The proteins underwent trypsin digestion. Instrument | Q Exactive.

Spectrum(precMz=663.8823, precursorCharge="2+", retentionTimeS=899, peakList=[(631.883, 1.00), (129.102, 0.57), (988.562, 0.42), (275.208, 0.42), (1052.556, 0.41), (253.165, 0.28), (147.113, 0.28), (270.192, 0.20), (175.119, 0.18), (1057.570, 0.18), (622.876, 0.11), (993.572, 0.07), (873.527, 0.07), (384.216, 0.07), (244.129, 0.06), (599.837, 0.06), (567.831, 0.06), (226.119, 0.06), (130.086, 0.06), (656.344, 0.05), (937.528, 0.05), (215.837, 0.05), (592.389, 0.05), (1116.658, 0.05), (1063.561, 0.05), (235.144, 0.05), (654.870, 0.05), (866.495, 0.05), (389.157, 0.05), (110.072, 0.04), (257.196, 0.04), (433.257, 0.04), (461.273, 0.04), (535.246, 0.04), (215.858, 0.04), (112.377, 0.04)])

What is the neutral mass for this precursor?
First m/z − 1.00728, then × 2: 1325.750 Da.

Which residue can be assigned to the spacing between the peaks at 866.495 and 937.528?
The observed gap, 71.033, agrees with the residue mass of alanine (A), 71.037.

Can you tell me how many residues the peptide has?
12 residues.

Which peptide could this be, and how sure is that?
LRPGPVM[Oxidation]VADKK
P(correct): 99%

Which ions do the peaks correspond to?
129.102 is y1-H2O+, 130.086 is y1-NH3+, 147.113 is y1+, 253.165 is b2-NH3+, 257.196 is y2-H2O+, 270.192 is b2+, 275.208 is y2+, 384.216 is b7++, 461.273 is y4+, 631.883 is p-CH4SO++, 654.870 is p-H2O++, 866.495 is b8+, 873.527 is b9-CH4SO+, 937.528 is b9+, 988.562 is b10-CH4SO+, 993.572 is y10-CH4SO+, 1052.556 is b10+, 1057.570 is y10+, 1116.658 is b11-CH4SO+

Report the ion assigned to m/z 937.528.
That's b9+ at m/z 937.528, in other words the first 9 residues (LRPGPVMVA), charge 1+.